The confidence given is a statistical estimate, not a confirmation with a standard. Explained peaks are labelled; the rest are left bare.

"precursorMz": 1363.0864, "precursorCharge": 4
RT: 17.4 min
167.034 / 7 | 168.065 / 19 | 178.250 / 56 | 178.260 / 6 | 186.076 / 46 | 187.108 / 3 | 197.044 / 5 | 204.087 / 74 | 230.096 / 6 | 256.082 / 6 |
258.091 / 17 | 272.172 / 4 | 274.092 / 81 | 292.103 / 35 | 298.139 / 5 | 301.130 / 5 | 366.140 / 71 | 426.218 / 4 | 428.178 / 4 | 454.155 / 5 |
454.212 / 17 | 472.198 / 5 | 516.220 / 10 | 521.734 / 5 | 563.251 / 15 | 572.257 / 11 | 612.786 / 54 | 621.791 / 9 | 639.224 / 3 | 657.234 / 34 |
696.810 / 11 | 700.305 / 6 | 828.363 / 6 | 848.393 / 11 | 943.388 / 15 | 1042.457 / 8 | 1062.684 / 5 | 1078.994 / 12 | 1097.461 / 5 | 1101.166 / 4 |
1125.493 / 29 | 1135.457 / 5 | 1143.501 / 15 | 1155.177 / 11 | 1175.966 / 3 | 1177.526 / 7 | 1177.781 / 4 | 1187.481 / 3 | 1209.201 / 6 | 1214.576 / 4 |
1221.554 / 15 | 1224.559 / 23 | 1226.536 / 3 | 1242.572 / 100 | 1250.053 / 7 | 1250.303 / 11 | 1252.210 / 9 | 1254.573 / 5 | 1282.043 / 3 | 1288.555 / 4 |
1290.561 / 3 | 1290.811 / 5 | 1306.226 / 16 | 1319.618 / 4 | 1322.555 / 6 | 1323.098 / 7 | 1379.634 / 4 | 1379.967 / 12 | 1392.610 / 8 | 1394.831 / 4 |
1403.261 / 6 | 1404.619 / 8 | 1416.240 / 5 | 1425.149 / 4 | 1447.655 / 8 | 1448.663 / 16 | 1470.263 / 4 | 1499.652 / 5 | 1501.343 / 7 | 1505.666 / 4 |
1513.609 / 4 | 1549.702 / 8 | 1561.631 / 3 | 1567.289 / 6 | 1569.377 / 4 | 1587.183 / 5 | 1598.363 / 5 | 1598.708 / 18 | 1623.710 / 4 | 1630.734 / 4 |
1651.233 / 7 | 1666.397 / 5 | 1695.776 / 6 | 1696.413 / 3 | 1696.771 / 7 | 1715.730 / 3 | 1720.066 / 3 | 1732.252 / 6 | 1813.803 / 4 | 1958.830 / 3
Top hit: no peptide assigned

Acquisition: This sample is of Homo sapiens origin. The enzyme used for digestion was trypsin. Spectra from Orbitrap Fusion Lumos, fragmentation method HCD.